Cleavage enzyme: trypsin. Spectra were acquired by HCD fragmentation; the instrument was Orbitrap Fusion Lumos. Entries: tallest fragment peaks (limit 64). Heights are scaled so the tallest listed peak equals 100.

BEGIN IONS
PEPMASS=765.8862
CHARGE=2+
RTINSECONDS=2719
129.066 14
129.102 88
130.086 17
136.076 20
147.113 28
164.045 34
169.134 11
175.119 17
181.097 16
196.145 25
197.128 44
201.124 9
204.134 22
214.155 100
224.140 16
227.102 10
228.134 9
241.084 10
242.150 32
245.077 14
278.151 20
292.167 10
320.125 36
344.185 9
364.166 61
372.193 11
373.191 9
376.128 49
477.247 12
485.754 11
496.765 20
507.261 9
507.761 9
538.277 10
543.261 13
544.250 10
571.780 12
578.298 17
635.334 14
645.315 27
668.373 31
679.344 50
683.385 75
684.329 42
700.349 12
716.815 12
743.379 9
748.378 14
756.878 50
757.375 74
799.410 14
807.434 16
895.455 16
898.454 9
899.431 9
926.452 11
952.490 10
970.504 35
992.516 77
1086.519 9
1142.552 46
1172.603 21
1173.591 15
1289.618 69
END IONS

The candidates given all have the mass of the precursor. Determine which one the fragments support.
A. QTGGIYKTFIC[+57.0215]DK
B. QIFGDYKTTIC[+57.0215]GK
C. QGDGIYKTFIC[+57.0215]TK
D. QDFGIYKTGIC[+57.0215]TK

(B)
The matched b and y ions number 1 for A, 15 for B, 1 for C and 7 for D.

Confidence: high
Assignments:
y1-H2O+: 129.102
y1-NH3+: 130.086
immonium Y: 136.076
y1+: 147.113
y2+: 204.134
a2+: 214.155
b2-H2O+: 224.140
b2+: 242.150
internal-YK: 292.167
internal-FGD: 320.125
y3+: 364.166
b3-NH3+: 372.193
y4+: 477.247
y8++: 485.754
y9++: 543.261
y10++: 571.780
y5+: 578.298
y11++: 645.315
y6+: 679.344
b12-NH3++: 684.329
prec-H2O++: 756.878
prec-NH3++: 757.375
y7+: 807.434
y8-H2O+: 952.490
y8+: 970.504
y10+: 1142.552
y11+: 1289.618